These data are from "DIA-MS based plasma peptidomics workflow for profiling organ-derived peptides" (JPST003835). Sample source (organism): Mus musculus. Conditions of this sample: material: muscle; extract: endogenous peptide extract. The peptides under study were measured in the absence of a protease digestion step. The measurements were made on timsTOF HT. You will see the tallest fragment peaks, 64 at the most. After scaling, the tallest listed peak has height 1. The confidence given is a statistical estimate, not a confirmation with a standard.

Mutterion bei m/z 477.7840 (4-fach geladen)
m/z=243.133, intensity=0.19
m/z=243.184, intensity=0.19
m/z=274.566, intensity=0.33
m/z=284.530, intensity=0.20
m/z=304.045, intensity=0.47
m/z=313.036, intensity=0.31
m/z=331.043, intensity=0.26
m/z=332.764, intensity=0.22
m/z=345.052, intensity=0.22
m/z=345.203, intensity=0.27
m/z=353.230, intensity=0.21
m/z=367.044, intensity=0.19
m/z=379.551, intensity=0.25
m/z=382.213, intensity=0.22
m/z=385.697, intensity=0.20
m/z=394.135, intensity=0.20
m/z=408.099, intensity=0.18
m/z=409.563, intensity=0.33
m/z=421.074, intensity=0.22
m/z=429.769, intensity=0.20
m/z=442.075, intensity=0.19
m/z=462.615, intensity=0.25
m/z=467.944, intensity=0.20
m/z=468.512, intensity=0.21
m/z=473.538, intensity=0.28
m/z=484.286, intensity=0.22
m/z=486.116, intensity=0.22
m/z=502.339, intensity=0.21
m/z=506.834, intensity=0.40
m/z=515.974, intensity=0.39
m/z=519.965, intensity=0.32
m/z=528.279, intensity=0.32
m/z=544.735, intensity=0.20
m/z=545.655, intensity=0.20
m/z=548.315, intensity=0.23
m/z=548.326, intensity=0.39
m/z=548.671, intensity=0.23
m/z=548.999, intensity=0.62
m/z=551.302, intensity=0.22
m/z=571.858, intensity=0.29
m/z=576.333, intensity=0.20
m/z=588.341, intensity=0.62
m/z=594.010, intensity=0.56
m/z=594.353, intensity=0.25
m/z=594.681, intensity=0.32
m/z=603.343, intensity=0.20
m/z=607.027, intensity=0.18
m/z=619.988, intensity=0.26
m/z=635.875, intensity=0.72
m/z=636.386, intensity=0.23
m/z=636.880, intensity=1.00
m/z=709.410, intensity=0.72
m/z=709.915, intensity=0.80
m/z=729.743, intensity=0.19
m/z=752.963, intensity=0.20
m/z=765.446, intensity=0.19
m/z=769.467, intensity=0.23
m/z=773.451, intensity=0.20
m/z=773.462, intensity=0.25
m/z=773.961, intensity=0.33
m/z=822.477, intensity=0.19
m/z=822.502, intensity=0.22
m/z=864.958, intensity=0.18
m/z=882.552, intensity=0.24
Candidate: KHPKFEEILTRLRLQ, probability 0.90
Modifications: none; Molecular formula: C87H146N26O22; Mass error: -1.9 ppm; Explained intensity: 29%; Cleavages seen: 6 of 14; Protein: Creatine kinase M-type (Ckm, P07310); Taxon: Mus musculus; Neutral mass: 1907.107 Da; Order not fixed by the main ion series: I8-Q15
Peak annotations:
m/z=243.133, intensity=0.19, ann=y2-NH3
m/z=243.184, intensity=0.19, ann=unknown
m/z=274.566, intensity=0.33, ann=unknown
m/z=284.530, intensity=0.20, ann=unknown
m/z=304.045, intensity=0.47, ann=unknown
m/z=313.036, intensity=0.31, ann=unknown
m/z=331.043, intensity=0.26, ann=unknown
m/z=332.764, intensity=0.22, ann=unknown
m/z=345.052, intensity=0.22, ann=unknown
m/z=345.203, intensity=0.27, ann=b3-H2O
m/z=353.230, intensity=0.21, ann=unknown
m/z=367.044, intensity=0.19, ann=unknown
m/z=379.551, intensity=0.25, ann=unknown
m/z=382.213, intensity=0.22, ann=unknown
m/z=385.697, intensity=0.20, ann=unknown
m/z=394.135, intensity=0.20, ann=unknown
m/z=408.099, intensity=0.18, ann=unknown
m/z=409.563, intensity=0.33, ann=unknown
m/z=421.074, intensity=0.22, ann=unknown
m/z=429.769, intensity=0.20, ann=unknown
m/z=442.075, intensity=0.19, ann=unknown
m/z=462.615, intensity=0.25, ann=unknown
m/z=467.944, intensity=0.20, ann=unknown
m/z=468.512, intensity=0.21, ann=unknown
m/z=473.538, intensity=0.28, ann=unknown
m/z=484.286, intensity=0.22, ann=unknown
m/z=486.116, intensity=0.22, ann=unknown
m/z=502.339, intensity=0.21, ann=unknown
m/z=506.834, intensity=0.40, ann=y8(2+)
m/z=515.974, intensity=0.39, ann=y12(3+)
m/z=519.965, intensity=0.32, ann=unknown
m/z=528.279, intensity=0.32, ann=unknown
m/z=544.735, intensity=0.20, ann=unknown
m/z=545.655, intensity=0.20, ann=unknown
m/z=548.315, intensity=0.23, ann=unknown
m/z=548.326, intensity=0.39, ann=y13(3+)
m/z=548.671, intensity=0.23, ann=unknown
m/z=548.999, intensity=0.62, ann=unknown
m/z=551.302, intensity=0.22, ann=unknown
m/z=571.858, intensity=0.29, ann=unknown
m/z=576.333, intensity=0.20, ann=unknown
m/z=588.341, intensity=0.62, ann=unknown
m/z=594.010, intensity=0.56, ann=y14(3+)
m/z=594.353, intensity=0.25, ann=unknown
m/z=594.681, intensity=0.32, ann=unknown
m/z=603.343, intensity=0.20, ann=unknown
m/z=607.027, intensity=0.18, ann=unknown
m/z=619.988, intensity=0.26, ann=unknown
m/z=635.875, intensity=0.72, ann=y10(2+)
m/z=636.386, intensity=0.23, ann=unknown
m/z=636.880, intensity=1.00, ann=unknown
m/z=709.410, intensity=0.72, ann=y11(2+)
m/z=709.915, intensity=0.80, ann=y11(2+) isotope
m/z=729.743, intensity=0.19, ann=unknown
m/z=752.963, intensity=0.20, ann=unknown
m/z=765.446, intensity=0.19, ann=unknown
m/z=769.467, intensity=0.23, ann=y6-NH3
m/z=773.451, intensity=0.20, ann=unknown
m/z=773.462, intensity=0.25, ann=y12(2+)
m/z=773.961, intensity=0.33, ann=y12(2+) isotope
m/z=822.477, intensity=0.19, ann=unknown
m/z=822.502, intensity=0.22, ann=unknown
m/z=864.958, intensity=0.18, ann=unknown
m/z=882.552, intensity=0.24, ann=y7-NH3